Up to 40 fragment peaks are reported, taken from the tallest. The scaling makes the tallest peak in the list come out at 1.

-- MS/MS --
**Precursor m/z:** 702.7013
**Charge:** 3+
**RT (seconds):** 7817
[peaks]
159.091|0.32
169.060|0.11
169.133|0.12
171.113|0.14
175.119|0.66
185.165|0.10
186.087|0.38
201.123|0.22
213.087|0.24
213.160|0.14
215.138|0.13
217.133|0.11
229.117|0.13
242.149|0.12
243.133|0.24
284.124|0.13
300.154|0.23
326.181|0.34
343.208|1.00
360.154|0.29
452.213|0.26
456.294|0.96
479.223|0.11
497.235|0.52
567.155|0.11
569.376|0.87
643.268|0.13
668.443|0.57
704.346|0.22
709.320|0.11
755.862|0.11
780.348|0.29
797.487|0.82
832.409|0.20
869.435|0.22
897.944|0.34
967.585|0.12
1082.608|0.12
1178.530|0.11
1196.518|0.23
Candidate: QDGPVPDAPFDGLEVLIPAR (prob. 99%)
Elemental formula: C95H148N24O30
Monoisotopic mass: 2105.0793 Da
Error: +1.3 ppm
Bonds covered: 12 of 19
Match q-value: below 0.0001
From protein: NIF system FeS cluster assembly NifU N-terminal domain-containing protein (SPO1683, Q5LST3)
Taxon: Ruegeria pomeroyi
Precursor neutral mass: 2105.082 Da
Stretches of unproven order: Q1-V5, P6-D7, P9-F10, P18-A19
Peak labels: 171.113 [internal-GL], 175.119 [y1], 185.165 [internal-VL-28], 201.123 [internal-EV-28], 213.087 [internal-PD], 213.160 [internal-VL], 215.138 [internal-LE-28], 229.117 [internal-EV], 243.133 [internal-LE], 284.124 [internal-PDA], 300.154 [internal-GLE], 326.181 [y3-17], 343.208 [y3], 360.154 [internal-PFD], 456.294 [y4], 479.223 [b5-18], 497.235 [b5], 569.376 [y5], 643.268 [internal-PDAPFD], 668.443 [y6], 709.320 [b7], 780.348 [b8], 797.487 [y7], 967.585 [y9], 1082.608 [y10], 1196.518 [b12]

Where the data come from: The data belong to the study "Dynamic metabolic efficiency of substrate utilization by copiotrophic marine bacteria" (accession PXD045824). The study's record names Alteromonas macleodii and Ruegeria pomeroyi DSS-3. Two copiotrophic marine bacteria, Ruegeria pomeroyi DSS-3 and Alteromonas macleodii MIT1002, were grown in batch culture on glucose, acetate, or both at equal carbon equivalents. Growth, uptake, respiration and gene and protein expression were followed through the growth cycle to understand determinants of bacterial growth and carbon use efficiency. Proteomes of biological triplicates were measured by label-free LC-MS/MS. Experimental condition: strain: DSS-3; material: cells; medium: acetate. Cleaved with trypsin. Instrument | Orbitrap Fusion.